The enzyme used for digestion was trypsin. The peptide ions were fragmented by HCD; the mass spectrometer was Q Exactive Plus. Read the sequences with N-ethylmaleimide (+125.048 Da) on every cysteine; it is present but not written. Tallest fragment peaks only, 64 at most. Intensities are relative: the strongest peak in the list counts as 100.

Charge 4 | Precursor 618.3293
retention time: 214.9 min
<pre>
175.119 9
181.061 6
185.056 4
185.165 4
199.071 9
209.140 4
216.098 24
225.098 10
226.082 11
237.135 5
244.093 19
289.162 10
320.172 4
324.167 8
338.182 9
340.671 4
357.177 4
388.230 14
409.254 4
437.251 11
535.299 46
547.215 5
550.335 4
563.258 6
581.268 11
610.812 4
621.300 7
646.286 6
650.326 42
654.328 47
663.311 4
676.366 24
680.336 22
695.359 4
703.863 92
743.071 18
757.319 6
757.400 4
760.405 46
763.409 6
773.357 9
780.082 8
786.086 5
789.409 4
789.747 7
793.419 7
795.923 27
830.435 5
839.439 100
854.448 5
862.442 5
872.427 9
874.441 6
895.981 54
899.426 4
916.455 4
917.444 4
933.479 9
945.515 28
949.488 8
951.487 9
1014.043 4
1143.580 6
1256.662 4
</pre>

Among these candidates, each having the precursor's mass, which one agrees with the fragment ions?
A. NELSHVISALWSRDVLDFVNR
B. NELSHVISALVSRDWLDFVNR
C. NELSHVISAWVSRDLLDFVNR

The answer is NELSHVISALVSRDWLDFVNR, option B. How many b and y ions does each candidate match? 25 for A, 27 for B and 23 for C.

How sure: 0.99
Peak annotations:
  175.119 y1
  209.140 internal-HV-CO
  216.098 a2
  225.098 internal-SH
  226.082 b2-H2O
  237.135 internal-HV
  244.093 b2
  289.162 y2
  320.172 internal-LSH-H2O
  324.167 internal-SHV
  338.182 internal-LSH
  340.671 b6(2+)
  357.177 b3
  388.230 y3
  437.251 internal-LSHV
  535.299 y4
  563.258 b5-H2O
  581.268 b5
  610.812 y9(2+)
  650.326 y5
  654.328 y10(2+)
  663.311 b6-NH3
  676.366 y17(3+)
  680.336 b6
  703.863 y11(2+)
  743.071 y19(3+)
  760.405 y12(2+)
  763.409 y6
  786.086 y20(3+)
  793.419 b7
  795.923 y13(2+)
  830.435 y14-H2O(2+)
  839.439 y14(2+)
  854.448 b15(2+)
  862.442 b8-H2O
  895.981 y15(2+)
  933.479 b9-H2O
  945.515 y16(2+)
  949.488 y7
  951.487 b9
  1014.043 y17(2+)